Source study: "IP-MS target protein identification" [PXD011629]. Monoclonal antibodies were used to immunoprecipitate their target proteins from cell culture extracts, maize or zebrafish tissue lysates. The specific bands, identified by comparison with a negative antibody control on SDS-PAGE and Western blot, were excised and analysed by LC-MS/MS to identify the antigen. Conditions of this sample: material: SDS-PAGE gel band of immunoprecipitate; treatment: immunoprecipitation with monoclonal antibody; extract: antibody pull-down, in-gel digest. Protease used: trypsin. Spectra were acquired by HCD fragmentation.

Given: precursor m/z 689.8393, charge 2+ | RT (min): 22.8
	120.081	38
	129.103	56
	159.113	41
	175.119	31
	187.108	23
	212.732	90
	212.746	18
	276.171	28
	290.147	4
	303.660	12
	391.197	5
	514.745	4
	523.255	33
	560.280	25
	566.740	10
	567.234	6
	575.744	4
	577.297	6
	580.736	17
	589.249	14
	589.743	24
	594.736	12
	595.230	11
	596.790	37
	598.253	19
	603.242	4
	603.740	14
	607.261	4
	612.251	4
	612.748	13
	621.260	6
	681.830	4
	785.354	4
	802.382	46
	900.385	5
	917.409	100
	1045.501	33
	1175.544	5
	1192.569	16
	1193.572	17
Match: SVFKDNQGNVDR
ID confidence: near certain
Elemental formula: C57H91N19O21
Calculated monoisotopic mass: 1377.6637 Da
Mass error: +0.3 ppm
Bonds covered: 7 of 11
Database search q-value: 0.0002
Source protein: Dedicator of cytokinesis protein 10 (DOCK10, Q96BY6)
Ions assigned:
mz,ion
917.409,y8
802.382,y7
159.113,a2
120.081,Imm-F
596.790,y10(2+)
1045.501,y9
523.255,y9(2+)
175.119,y1
276.171,internal FK
560.280,y5
187.108,b2
1193.572,y10+i
1192.569,y10
577.297,b5
391.197,internal FKD
900.385,y8-17
1175.544,y10-17
785.354,y7-17
514.745,y9-17(2+)
290.147,y2